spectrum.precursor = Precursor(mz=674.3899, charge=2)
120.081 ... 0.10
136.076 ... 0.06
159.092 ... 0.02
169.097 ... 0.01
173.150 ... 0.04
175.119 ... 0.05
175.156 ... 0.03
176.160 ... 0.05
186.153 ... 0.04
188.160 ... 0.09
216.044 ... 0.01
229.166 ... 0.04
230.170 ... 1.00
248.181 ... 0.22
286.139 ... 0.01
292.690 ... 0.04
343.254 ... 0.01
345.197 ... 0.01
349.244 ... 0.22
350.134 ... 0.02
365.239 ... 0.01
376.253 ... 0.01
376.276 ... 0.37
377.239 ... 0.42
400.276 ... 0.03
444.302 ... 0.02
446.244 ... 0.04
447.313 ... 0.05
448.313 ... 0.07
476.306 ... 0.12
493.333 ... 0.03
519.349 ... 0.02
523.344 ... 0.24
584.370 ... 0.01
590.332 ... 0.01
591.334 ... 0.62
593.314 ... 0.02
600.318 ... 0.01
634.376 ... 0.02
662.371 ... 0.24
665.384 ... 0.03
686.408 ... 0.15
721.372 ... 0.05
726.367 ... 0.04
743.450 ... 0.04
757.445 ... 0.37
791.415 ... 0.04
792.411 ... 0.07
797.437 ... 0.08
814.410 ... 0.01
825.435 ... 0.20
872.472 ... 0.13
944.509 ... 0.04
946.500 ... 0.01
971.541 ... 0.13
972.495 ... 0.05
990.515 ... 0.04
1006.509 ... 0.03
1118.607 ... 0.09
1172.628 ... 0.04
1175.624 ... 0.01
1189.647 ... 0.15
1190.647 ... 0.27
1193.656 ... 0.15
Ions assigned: 120.081 imm(F); 136.076 imm(Y); 230.170 cleaved tag; 286.139 int(VDA); 349.244 a_1; 350.134 int(DAY); 376.276 y_1; 377.239 b_1; 448.313 a_2; 476.306 b_2; 523.344 y_2; 591.334 b_3; 634.376 a_4; 662.371 b_4; 665.384 p-H2O++; 686.408 y_3; 757.445 y_4; 797.437 a_5; 825.435 b_5; 872.472 y_5; 944.509 a_6; 971.541 y_6; 972.495 b_6
Putative peptide: [TMT6plex]-FVDAYFK[TMT6plex]
Confidence in the match: high
Precursor error: +0.9 ppm
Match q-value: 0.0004
Neutral mass: 1346.765 Da

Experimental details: The sample comes from Homo sapiens. Experimental condition: material: lung tissue; clinical group: never-smoker lung adenocarcinoma without EGFR or ALK alteration; extract: tryptic peptides, high-pH reversed-phase fraction, global proteome; fraction: 18. Digestion protease: trypsin. Peptides were fragmented with HCD and the spectra were recorded on Q Exactive.